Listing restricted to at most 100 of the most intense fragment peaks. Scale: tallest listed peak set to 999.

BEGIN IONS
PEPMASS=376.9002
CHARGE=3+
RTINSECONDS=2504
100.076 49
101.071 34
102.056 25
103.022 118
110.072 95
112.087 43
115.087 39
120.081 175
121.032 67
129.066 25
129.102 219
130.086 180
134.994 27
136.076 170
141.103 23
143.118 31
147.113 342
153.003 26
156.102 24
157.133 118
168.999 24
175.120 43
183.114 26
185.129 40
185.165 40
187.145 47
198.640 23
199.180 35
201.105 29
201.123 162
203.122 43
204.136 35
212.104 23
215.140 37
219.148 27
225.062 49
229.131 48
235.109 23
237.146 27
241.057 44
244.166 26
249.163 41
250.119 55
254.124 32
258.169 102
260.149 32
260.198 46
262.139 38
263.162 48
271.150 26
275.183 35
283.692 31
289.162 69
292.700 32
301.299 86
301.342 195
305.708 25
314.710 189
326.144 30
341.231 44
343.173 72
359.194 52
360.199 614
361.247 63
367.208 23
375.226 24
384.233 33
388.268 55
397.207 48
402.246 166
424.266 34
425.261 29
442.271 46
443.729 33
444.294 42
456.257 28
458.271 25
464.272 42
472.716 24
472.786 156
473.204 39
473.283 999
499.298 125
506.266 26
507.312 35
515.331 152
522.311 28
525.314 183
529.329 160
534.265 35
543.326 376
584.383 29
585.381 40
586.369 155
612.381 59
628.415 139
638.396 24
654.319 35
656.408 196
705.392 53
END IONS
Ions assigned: 473.283 (y4), 360.199 (y3), 543.326 (b5), 656.408 (b6), 525.314 (b5-H2O), 529.329 (y9^2), 472.786 (y8^2), 586.369 (y5), 515.331 (a5), 628.415 (a6), 157.133 (a2), 343.173 (y3-NH3), 263.162 (b5-H2O^2), 229.131 (y2-NH3), 187.145 (TL-CO internal), 341.231 (b3), 112.087 (imm(R-NH3)), 464.272 (y8-NH3^2), 185.129 (b2), 215.140 (TL internal), 424.266 (b4-H2O), 384.233 (LNR internal), 456.257 (y4-NH3), 237.146 (y4^2), 271.150 (NR internal), 638.396 (b6-H2O)
Proposed sequence: ALRTTLLNRA
Confidence: 99%
Chemical formula: C48H89N17O14; Error: +1.1 ppm; Matched intensity: 46%; Bonds covered: 6 of 9; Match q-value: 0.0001; Residues whose order the peaks leave open: N8-A10

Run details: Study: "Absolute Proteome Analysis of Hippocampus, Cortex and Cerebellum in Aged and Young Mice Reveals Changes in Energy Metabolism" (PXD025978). Source species: Mus musculus. Conditions of this sample: strain: C57BL/10J; extract: SDS lysate, MED FASP LysC and trypsin digest. The protease used was trypsin. Fragmentation by HCD; spectra measured on Q Exactive HF.